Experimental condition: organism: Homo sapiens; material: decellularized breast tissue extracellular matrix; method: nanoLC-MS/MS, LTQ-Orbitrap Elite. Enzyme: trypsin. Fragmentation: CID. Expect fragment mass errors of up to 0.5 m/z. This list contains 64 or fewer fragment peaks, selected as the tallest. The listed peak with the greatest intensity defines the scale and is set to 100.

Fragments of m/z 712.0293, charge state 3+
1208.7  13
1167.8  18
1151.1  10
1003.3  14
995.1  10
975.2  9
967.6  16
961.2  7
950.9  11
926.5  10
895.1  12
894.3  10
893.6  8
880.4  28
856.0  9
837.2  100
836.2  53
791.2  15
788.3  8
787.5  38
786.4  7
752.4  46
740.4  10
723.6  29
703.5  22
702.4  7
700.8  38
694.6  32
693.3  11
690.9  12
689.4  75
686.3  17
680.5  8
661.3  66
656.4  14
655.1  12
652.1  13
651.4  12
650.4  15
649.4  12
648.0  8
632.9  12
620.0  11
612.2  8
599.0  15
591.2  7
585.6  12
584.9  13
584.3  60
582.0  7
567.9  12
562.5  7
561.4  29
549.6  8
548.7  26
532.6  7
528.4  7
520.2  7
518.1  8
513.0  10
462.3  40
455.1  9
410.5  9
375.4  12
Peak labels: 375.4 (y3); 462.3 (y4); 561.4 (y5); 689.4 (y7); 967.6 (y9); 1208.7 (y12); 926.5 (b10); 1167.8 (b13); 584.3 (b13^2); 723.6 (b15^2); 787.5 (b17^2); 837.2 (b18^2); 548.7 (y11^2 or b12^2); 562.5 (y5 isotope)
Call: VPAATEASAQLGAMFGAVSVEK (90%)
Chemical formula: C93H152N24O31S | Calculated monoisotopic mass: 2133.0776 Da | Bonds covered: 6 of 21 | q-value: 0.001 | Observed mass: 2133.066 Da | Residues the ladder does not order: V1-Q10, L11-A13, M14-F15, G16-A17, V20-K22